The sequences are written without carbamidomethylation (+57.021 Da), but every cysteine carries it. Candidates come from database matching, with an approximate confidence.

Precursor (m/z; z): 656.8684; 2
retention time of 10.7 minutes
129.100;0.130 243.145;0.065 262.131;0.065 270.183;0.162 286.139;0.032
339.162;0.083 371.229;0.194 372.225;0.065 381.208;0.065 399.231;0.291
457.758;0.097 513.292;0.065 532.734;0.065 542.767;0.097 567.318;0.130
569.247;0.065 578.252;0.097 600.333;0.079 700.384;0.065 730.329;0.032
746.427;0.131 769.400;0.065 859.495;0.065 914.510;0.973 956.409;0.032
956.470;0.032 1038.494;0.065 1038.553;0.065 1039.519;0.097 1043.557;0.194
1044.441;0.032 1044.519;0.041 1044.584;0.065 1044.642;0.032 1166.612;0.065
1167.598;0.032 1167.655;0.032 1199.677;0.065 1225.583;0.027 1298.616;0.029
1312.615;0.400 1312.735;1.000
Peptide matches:
* LGVEPAPCTLKK, fairly confident
Chemical formula: C58H101N15O17S
Calculated mass: 1311.7221 Da
Mass error: +0.1 ppm
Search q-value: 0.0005
Neutral mass: 1311.722 Da
Peak assignments:
1312.735	p
914.510	y8
399.231	b4
371.229	a4
1043.557	y9
270.183	b3
746.427	y6
567.318	b6
457.758	y8²⁺
600.333	y11²⁺
381.208	b4-H2O
1166.612	b11
286.139	int. GVE

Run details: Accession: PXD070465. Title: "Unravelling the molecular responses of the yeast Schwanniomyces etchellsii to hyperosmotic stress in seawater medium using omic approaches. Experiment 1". Recorded for this sample: organism: Schwanniomyces etchellsii; strain: CECT 11406; material: yeast cells. The peptides result from digestion with trypsin. Tandem mass spectra were obtained on TripleTOF 6600+.